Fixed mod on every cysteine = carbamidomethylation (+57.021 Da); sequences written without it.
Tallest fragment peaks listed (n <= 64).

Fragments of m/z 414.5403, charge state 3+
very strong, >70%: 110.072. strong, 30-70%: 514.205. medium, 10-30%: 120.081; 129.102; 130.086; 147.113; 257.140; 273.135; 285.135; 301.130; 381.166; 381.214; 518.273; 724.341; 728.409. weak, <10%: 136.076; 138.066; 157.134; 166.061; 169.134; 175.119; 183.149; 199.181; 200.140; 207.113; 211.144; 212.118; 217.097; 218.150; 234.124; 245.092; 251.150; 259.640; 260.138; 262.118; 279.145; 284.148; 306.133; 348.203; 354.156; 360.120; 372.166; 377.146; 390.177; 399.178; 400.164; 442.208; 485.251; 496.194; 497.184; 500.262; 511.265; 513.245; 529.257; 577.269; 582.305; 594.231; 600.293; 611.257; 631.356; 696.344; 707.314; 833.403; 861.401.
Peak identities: [(110.072, "immonium H"), (514.205, "b4+"), (301.130, "internal-HY"), (285.135, "b2+"), (120.081, "immonium F"), (257.140, "a2+"), (129.102, "y1-H2O+"), (518.273, "y4+"), (273.135, "internal-HY-CO"), (381.214, "y3+"), (147.113, "y1+"), (130.086, "y1-NH3+"), (724.341, "b6+"), (728.409, "y6+"), (381.166, "b3-H2O+"), (136.076, "immonium Y"), (861.401, "b7+"), (183.149, "internal-PL-CO"), (218.150, "y2+"), (631.356, "y5+"), (259.640, "y4++"), (348.203, "internal-PLH"), (251.150, "internal-LH"), (399.178, "b3+"), (611.257, "b5+"), (377.146, "internal-FND"), (372.166, "internal-HYA"), (496.194, "b4-H2O+"), (696.344, "a6+"), (262.118, "internal-FN"), (511.265, "internal-PLHY"), (500.262, "y4-H2O+"), (497.184, "b4-NH3+"), (234.124, "internal-FN-CO"), (833.403, "a7+"), (594.231, "b5-NH3+"), (582.305, "internal-PLHYA"), (200.140, "y2-H2O+"), (211.144, "internal-PL"), (485.251, "internal-LHYA"), (707.314, "b6-NH3+"), (306.133, "b5++")]
Shortlist:
1. HFNDPLHYAK (secure, 99%)
Calculated monoisotopic mass: 1240.5989 Da; Precursor mass error: +0.1 ppm; Explained intensity: 89%; Bonds covered: 8 of 9; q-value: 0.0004; Precursor neutral mass: 1240.599 Da; Order taken from the database: H1-F2

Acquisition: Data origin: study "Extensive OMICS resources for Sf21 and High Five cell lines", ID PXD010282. The study covers Spodoptera frugiperda and Trichoplusia ni. Recorded for this sample: strain: Sf21; material: cells; extract: tryptic peptides, high pH reversed-phase prefractionated; method: MaxQuant Andromeda peak list, HCD FTMS. The digest was prepared with trypsin. These are deconvoluted peaks, so an ion of higher charge, the precursor included, can appear at its 1+ m/z.